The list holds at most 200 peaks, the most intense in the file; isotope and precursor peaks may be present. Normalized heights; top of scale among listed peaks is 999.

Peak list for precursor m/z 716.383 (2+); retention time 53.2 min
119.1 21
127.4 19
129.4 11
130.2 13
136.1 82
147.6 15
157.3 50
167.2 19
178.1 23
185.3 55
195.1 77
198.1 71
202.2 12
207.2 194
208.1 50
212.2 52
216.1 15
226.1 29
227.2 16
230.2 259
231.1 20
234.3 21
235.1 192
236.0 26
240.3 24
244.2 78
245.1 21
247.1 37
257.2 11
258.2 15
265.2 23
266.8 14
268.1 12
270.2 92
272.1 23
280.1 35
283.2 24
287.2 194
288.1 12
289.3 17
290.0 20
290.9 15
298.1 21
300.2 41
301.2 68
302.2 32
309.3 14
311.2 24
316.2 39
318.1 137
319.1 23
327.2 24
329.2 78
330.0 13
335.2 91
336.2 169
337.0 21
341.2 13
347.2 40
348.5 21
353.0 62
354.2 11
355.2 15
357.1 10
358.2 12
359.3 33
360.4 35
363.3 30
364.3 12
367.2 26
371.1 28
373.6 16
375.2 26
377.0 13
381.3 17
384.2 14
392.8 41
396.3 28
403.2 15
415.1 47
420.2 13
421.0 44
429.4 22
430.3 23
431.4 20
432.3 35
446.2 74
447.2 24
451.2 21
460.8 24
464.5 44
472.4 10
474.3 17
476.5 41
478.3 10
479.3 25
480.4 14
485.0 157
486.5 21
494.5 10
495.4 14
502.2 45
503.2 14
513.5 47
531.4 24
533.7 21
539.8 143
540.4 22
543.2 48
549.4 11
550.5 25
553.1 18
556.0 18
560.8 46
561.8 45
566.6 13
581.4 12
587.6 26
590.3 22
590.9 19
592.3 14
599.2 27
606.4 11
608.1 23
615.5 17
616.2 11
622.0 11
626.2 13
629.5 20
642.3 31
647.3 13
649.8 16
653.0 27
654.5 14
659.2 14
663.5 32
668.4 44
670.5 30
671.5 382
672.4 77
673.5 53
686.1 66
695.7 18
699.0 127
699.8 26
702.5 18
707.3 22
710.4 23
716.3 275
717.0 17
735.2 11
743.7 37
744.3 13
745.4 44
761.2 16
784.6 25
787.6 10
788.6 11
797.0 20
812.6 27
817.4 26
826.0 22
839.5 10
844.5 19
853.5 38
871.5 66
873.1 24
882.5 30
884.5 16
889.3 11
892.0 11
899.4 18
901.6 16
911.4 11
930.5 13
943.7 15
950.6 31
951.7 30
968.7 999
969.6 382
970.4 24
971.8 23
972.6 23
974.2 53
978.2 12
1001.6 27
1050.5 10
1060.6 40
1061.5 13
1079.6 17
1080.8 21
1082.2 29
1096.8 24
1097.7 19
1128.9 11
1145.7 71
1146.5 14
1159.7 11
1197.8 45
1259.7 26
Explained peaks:
  136.1 imm(Y)
  207.2 a2+
  235.1 b2+
  318.1 b3-H2O+
  336.2 b3+
  446.2 b4-H2O+
  485.0 y9++
  539.8 y10-H2O++
  671.5 y6+
  672.4 y6+ isotope
  784.6 y7+
  853.5 y8-H2O+
  871.5 y8+
  968.7 y9+
  969.6 y9+ isotope
Suggested sequence: AYTQPSLPTIANR [0.99]
Mods: none | Calculated mass: 1430.7518 Da | Bond coverage: 6 of 12 | Protein match: Lipoprotein (BK022_14870, A0A1S1P482) | Residues: 57-69 | Measured neutral mass: 1430.751 Da

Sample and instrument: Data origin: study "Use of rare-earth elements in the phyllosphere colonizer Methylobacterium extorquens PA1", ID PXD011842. Sampled organism(s): Methylorubrum extorquens PA1. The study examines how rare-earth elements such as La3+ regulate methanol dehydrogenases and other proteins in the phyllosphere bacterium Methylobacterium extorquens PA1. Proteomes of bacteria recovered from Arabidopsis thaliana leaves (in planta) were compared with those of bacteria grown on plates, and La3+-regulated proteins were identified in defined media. The peptides result from digestion with trypsin. Instrument = Orbitrap Fusion; fragmentation = HCD. Fragments were measured at unit resolution, so match them within 0.5 m/z.